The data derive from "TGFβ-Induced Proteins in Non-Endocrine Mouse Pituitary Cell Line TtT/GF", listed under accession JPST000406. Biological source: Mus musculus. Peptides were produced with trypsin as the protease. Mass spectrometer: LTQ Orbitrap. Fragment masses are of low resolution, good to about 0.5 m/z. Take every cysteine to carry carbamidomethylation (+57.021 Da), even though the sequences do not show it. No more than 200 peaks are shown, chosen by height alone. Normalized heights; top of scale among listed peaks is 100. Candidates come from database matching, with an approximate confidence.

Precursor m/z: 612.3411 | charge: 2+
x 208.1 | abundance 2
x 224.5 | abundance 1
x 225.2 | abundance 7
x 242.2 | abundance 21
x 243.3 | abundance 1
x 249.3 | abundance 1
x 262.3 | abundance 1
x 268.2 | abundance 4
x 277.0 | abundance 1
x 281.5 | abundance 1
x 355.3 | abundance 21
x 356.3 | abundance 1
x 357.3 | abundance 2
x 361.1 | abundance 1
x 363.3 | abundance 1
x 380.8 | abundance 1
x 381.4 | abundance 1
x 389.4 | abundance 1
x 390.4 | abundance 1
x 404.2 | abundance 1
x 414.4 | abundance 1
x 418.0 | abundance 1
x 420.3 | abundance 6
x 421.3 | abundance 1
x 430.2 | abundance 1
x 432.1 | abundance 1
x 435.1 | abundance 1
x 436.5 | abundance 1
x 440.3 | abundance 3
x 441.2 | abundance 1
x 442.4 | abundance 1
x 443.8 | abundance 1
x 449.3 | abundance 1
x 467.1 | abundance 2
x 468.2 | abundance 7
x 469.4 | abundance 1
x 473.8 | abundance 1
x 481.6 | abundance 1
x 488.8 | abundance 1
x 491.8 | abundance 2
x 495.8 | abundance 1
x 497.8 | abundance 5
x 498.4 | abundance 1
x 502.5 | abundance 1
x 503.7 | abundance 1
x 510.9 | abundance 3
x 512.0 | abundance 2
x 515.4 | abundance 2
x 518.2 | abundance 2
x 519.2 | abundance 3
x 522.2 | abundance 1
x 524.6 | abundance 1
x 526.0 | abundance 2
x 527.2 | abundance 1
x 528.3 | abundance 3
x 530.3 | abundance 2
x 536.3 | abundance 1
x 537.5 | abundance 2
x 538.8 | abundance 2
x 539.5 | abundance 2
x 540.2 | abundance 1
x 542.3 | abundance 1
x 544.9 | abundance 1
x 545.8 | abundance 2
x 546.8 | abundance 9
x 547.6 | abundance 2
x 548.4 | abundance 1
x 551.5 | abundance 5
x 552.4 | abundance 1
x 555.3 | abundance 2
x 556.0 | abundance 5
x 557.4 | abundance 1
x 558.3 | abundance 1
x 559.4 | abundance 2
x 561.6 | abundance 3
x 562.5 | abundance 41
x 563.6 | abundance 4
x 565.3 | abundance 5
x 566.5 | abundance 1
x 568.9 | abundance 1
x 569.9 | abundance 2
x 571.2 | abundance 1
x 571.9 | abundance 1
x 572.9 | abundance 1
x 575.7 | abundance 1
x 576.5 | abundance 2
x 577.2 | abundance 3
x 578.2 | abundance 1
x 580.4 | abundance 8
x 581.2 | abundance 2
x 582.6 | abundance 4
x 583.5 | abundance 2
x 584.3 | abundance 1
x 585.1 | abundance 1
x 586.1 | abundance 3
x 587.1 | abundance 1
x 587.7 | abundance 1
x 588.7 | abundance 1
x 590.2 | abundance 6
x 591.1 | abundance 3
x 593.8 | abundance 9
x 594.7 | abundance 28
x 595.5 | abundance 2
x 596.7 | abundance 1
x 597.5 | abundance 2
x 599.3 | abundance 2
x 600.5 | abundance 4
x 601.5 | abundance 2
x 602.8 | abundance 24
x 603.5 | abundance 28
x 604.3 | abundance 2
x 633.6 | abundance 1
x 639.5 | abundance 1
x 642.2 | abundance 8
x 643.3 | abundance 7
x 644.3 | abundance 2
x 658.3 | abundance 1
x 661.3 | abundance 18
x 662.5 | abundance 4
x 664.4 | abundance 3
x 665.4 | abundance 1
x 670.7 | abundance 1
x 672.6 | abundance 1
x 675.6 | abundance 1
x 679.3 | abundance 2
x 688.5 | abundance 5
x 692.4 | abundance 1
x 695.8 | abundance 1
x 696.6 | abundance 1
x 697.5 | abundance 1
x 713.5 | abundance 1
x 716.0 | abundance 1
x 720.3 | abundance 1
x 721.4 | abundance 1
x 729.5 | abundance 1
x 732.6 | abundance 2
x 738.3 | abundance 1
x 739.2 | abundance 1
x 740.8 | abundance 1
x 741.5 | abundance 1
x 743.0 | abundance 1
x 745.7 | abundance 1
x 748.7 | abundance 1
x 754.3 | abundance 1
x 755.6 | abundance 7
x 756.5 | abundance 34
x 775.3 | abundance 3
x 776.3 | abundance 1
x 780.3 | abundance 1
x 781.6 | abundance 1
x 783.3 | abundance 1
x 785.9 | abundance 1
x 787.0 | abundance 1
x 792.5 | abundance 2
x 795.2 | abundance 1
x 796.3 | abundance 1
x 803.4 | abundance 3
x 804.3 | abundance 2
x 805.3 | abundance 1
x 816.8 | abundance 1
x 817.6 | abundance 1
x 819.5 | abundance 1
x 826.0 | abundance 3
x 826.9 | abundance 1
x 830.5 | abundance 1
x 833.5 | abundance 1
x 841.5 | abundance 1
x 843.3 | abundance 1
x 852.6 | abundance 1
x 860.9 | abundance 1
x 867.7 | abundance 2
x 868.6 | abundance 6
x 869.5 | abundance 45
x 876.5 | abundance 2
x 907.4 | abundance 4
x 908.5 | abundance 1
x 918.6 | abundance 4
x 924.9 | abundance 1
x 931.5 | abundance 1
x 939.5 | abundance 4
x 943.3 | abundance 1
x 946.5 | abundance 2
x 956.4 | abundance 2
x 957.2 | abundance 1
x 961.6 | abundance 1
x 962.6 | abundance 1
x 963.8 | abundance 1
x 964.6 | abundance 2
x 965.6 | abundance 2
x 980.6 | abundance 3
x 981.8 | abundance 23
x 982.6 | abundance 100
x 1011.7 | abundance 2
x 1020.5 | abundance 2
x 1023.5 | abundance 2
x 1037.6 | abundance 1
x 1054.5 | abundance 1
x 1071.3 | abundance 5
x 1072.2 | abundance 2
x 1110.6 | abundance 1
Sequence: IQLINNM[+15.9949]LDK[+6.0201]
Conf.: high, 99%
Formula: C46[13C]6H92N14O17S
Calculated monoisotopic mass: 1222.6687 Da
Bond coverage: 6 of 9
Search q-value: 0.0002
Order not shown by the fragments: I1-Q2, M7-L8, D9-K10
Ion assignments:
- b_2-NH3, 225.2
- b_2, 242.2
- y_2, 268.2
- b_3, 355.3
- b_3 M+1, 356.3
- y_4, 528.3
- y_9-H2O^2, 546.8
- prec-H2O^2, 603.5
- y_5, 642.2
- y_6, 756.5
- y_7, 869.5
- b_8-NH3, 939.5
- y_8-H2O, 964.6
- y_8, 982.6